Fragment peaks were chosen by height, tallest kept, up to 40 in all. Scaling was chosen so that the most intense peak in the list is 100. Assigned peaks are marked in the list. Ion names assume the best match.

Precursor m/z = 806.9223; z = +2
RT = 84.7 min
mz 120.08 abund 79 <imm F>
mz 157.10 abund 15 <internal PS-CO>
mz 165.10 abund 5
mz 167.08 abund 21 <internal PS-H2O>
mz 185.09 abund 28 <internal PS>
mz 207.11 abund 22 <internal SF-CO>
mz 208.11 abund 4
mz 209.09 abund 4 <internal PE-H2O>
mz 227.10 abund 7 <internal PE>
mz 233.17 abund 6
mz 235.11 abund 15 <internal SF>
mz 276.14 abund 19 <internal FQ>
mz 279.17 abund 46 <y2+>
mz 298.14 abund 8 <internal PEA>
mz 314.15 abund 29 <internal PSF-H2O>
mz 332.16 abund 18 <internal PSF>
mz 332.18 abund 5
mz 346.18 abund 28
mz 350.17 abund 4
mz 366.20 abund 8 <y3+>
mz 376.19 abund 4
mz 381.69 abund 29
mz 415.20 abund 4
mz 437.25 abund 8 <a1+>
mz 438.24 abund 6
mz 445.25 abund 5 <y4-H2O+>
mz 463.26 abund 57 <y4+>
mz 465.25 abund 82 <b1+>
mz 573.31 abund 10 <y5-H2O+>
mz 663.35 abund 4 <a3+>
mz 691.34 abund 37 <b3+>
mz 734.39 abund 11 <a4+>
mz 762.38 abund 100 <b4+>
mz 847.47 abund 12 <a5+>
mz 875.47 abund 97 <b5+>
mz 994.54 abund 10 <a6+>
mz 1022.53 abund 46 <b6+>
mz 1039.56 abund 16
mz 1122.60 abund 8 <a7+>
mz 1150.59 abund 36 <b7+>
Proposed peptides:
1. [TMTpro]-C[Carbamidomethyl]PEALFQPSFL, 0.70
2. [TMTpro]-C[Carbamidomethyl]PEAIFQPSFL, 0.30
The sequence fits with Ile and with Leu.

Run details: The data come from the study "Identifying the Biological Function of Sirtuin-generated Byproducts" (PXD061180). Derived from Homo sapiens. Sample details: strain: HCT116; material: cell lysate; extract: soluble fraction after 48-58 °C heat gradient; multiplexed treatments: water control, O-acetyl-ADP-ribose, ADP-ribose, nicotinamide, NAD, AMP (1 mM each). The proteins underwent trypsin digestion. The spectra come from Orbitrap Fusion Lumos, and fragmentation was by HCD.